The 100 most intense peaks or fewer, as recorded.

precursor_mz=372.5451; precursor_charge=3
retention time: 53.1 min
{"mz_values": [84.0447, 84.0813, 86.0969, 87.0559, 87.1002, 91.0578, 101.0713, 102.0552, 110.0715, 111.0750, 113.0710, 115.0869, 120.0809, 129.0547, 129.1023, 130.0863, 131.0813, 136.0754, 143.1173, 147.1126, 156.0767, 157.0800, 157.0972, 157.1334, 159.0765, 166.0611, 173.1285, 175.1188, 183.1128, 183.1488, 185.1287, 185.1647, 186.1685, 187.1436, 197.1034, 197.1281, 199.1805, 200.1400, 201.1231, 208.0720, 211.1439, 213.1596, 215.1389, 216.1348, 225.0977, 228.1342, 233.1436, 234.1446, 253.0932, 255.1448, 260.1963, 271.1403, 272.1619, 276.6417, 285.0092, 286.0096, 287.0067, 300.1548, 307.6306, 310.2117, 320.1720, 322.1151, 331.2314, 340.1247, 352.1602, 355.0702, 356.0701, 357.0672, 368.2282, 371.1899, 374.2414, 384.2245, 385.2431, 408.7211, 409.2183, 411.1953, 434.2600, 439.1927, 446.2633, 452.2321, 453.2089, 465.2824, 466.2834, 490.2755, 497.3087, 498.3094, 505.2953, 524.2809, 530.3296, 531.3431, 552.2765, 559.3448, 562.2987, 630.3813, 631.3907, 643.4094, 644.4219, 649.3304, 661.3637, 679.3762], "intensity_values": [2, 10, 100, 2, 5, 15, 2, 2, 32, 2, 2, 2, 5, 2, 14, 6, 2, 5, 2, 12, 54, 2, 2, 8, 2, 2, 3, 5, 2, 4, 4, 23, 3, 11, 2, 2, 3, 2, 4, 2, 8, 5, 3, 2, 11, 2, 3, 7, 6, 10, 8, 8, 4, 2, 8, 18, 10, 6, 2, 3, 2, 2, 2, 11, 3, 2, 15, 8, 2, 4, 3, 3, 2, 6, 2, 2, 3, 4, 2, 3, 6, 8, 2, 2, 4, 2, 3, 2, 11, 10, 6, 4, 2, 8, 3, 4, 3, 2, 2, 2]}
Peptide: VLSHDVPLVH
Chance of being right: 0.99
Molecular formula: C51H82N14O14
Calculated mass: 1114.6135 Da
Error: -0.0 ppm
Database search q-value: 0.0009
Order not shown by the fragments: V1-L2
Annotated peaks: 86.0969 -> immonium L/I | 87.1002 -> immonium L/I iso1 | 110.0715 -> immonium H | 111.0750 -> immonium H iso1 | 156.0767 -> y1 | 157.0800 -> y1 iso1 | 173.1285 -> int LS-CO | 183.1128 -> int LS-H2O | 183.1488 -> int PL-CO | 185.1647 -> a2 | 186.1685 -> a2 iso1 | 197.1034 -> int SH-CO | 197.1281 -> int VP | 201.1231 -> int LS | 211.1439 -> int PL | 213.1596 -> b2 | 225.0977 -> int SH | 233.1436 -> y4++ | 253.0932 -> int HD | 255.1448 -> y2 | 276.6417 -> b5++ | 310.2117 -> int VPL | 322.1151 -> int SHD-H2O | 340.1247 -> int SHD | 352.1602 -> int HDV | 368.2282 -> y3 | 408.7211 -> y7++ | 439.1927 -> int SHDV | 452.2321 -> y8++ | 453.2089 -> int LSHD | 465.2824 -> y4 | 466.2834 -> y4 iso1 | 524.2809 -> a5 | 552.2765 -> b5 | 661.3637 -> y6-H2O | 679.3762 -> y6

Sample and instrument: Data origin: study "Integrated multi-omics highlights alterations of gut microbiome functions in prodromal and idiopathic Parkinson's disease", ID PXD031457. Sample conditions: organism: human gut metagenome; material: feces. enzyme=trypsin. Analysis was carried out on Q Exactive HF.